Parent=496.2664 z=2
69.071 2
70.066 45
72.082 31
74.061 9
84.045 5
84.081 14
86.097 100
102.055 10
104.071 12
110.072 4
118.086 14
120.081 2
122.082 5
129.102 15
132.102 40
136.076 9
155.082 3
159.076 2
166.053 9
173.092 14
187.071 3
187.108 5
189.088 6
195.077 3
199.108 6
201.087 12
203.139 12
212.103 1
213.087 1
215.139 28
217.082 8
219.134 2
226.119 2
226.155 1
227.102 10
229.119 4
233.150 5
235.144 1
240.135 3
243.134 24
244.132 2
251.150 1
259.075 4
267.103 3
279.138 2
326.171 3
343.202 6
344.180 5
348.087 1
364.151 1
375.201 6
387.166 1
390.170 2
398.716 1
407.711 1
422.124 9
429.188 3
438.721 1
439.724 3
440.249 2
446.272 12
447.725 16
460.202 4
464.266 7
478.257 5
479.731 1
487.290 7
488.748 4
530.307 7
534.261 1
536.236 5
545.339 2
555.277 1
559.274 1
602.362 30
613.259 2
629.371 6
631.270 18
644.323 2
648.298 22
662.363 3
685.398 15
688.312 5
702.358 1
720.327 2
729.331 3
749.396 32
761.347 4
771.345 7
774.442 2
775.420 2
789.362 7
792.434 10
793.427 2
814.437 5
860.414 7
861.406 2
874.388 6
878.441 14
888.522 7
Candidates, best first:
1) IEM[Oxidation]GVRTGL, 98%
Chemical formula: C41H74N12O14S | Theoretical neutral mass: 990.5168 Da | Error: +1.4 ppm | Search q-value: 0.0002
Peak assignments:
72.082,Imm-V
74.061,Imm-T
84.045,Imm-E-H2O
86.097,Imm-L/I
102.055,Imm-E
132.102,y(1)
159.076,int(TG)
215.139,a(2)
243.134,b(2)
326.171,b(3)-CH4SO
343.202,y(7)-CH4SO²⁺
375.201,y(7)²⁺
390.170,b(3)
439.724,y(8)²⁺
446.272,y(4)
464.266,parent-CH4SO²⁺
545.339,y(5)
602.362,y(6)
685.398,y(7)-CH4SO
702.358,b(6)
749.396,y(7)
814.437,y(8)-CH4SO
861.406,y(8)-NH3
878.441,y(8)

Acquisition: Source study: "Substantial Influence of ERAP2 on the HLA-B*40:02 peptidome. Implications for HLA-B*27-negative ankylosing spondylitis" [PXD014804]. The specimen is from Homo sapiens. Sample details: strain: HMy2.C1R transfected with HLA-B*40:02; material: B lymphoblastoid cells; extract: HLA class I-bound peptides (W6/32 immunoaffinity, acid elution). No protease was added before measurement. These are HCD spectra acquired on Q Exactive.